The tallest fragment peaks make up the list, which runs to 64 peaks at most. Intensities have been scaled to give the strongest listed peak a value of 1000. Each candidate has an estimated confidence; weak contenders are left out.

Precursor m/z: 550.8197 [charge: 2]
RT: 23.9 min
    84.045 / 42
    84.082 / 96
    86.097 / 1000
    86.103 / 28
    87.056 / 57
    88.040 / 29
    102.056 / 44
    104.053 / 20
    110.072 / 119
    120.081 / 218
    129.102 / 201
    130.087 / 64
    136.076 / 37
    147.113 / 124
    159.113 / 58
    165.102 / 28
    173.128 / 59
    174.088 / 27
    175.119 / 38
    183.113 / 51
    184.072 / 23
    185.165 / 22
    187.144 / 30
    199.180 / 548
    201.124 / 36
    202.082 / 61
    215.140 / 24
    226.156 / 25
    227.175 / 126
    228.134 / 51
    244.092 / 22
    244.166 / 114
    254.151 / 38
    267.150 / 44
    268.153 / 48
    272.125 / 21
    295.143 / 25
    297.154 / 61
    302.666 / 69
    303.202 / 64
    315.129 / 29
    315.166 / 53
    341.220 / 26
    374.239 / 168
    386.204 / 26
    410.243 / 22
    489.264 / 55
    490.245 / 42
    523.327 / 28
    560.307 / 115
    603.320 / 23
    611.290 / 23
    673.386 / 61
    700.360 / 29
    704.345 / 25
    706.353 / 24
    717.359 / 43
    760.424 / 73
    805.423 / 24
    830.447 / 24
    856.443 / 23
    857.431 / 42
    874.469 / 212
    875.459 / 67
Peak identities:
y1 +K: 147.113
y3 +GV: 303.202
y4 +A: 374.239
y5 +D: 489.264
y6 +A: 560.307
y7 +I: 673.386
y8 +S: 760.424
y9 +N: 874.469
b2 +II: 227.175
b3 +N: 341.220
y1-H2O: 129.102
y1-NH3: 130.087
y9-H2O: 856.443
y9-NH3: 857.431
b4-H2O: 410.243
b5-H2O: 523.327
a2: 199.180
SI-CO internal: 173.128
NS-CO internal: 174.088
SI-H2O internal: 183.113
NS-H2O internal: 184.072
SI internal: 201.124
NS internal: 202.082
IN internal: 228.134
DAG internal: 244.092
INS-H2O internal: 297.154
ADAG internal: 315.129
INS internal: 315.166
NSIA internal: 386.204
immonium K-NH3: 84.082
immonium L/I: 86.097
immonium N: 87.056
immonium D: 88.040
Candidate: IINSIADAGVK
P(correct): 99%
Modified residues: none; Elemental formula: C48H85N13O16; Theoretical neutral mass: 1099.6237 Da; Precursor error: +1.0 ppm; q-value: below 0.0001; Protein: T-complex protein 1 subunit theta (EmuJ_000683800, A0A068YAT9); Neutral mass: 1099.625 Da; Order not shown by the fragments: G9-V10

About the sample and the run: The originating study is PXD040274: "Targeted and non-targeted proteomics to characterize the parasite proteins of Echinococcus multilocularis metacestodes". Origin (species): Echinococcus multilocularis. Sample conditions: material: metacestode vesicle tissue; method: nanoLC C18, Q Exactive, data-dependent label-free. The digest was prepared with trypsin. Spectra were acquired by HCD fragmentation.